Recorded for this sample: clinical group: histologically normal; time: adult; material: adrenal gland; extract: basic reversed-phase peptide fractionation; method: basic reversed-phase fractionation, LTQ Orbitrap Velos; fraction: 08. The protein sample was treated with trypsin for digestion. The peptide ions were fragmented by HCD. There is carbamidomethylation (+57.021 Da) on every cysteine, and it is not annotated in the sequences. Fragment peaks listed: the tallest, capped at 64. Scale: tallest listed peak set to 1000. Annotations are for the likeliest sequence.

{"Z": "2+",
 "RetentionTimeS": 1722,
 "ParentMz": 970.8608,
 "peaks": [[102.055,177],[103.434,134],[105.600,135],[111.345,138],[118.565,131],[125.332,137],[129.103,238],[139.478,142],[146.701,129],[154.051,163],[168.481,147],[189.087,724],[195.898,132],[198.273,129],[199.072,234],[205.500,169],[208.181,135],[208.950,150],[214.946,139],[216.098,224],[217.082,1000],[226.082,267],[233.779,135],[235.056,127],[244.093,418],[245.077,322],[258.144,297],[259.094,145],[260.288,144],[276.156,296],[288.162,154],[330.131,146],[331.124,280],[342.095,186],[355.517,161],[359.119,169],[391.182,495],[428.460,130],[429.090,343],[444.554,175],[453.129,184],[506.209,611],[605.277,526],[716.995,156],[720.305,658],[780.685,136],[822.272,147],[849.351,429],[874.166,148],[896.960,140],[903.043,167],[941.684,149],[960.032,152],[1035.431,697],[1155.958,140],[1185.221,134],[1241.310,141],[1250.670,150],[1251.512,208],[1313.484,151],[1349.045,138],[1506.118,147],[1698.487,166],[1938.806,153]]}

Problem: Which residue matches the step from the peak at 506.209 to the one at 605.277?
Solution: Taking the difference yields 99.068, in agreement with valine (V), residue mass 99.068.

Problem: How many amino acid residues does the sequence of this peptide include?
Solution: Residues: 16.

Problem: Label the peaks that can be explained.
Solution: 276.156 -> y2; 391.182 -> y3; 506.209 -> y4; 605.277 -> y5; 720.305 -> y6; 849.351 -> y7; 1035.431 -> y8; 1251.512 -> y10; 217.082 -> b2; 331.124 -> b3; 129.103 -> y1-H2O; 258.144 -> y2-H2O; 199.072 -> b2-H2O; 189.087 -> a2; 216.098 -> int(EN-CO); 226.082 -> int(EN-H2O); 244.093 -> int(EN); 245.077 -> int(ED); 330.131 -> int(DVD); 359.119 -> int(NED); 102.055 -> imm E

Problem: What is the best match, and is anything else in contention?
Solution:
* SENEDDSEWEDVDDEK | 99%